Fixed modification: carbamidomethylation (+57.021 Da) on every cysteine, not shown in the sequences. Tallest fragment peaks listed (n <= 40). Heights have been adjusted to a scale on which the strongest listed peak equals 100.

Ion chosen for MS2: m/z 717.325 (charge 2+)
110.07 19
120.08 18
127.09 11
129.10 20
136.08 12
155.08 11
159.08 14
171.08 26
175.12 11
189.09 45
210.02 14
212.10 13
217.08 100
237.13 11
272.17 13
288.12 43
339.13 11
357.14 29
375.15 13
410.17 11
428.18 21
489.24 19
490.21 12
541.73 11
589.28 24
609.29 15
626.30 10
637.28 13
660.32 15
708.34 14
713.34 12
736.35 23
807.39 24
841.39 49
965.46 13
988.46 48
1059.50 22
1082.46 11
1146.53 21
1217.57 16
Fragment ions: {"489.24": "y4", "626.30": "y5", "713.34": "y6", "841.39": "y8", "988.46": "y9", "1059.50": "y10", "1146.53": "y11", "1217.57": "y12", "609.29": "y12++", "217.08": "b2", "288.12": "b3", "375.15": "b4", "1082.46": "b11", "541.73": "b11++", "357.14": "b4-H2O", "428.18": "b5-H2O", "189.09": "a2", "159.08": "AS internal", "237.13": "HV internal", "110.07": "immonium H", "120.08": "immonium F", "136.08": "immonium Y"}
Best hit: SEASAFGASHHVAY [0.99]
Mods: none
Chemical formula: C63H88N18O21
Monoisotopic mass: 1432.6371 Da
Protein match: Ras-related protein R-Ras (RRAS, P10301)
Protein positions: 155-168
Organism: Homo sapiens
Measured neutral mass: 1432.635 Da

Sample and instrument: The sample under study is from Homo sapiens. Experimental condition: material: lung tissue; clinical group: adjacent non-malignant lung tissue; method: nanoLC-MS/MS, Q Exactive Plus, data-dependent, label-free. Peptide fragmentation: HCD.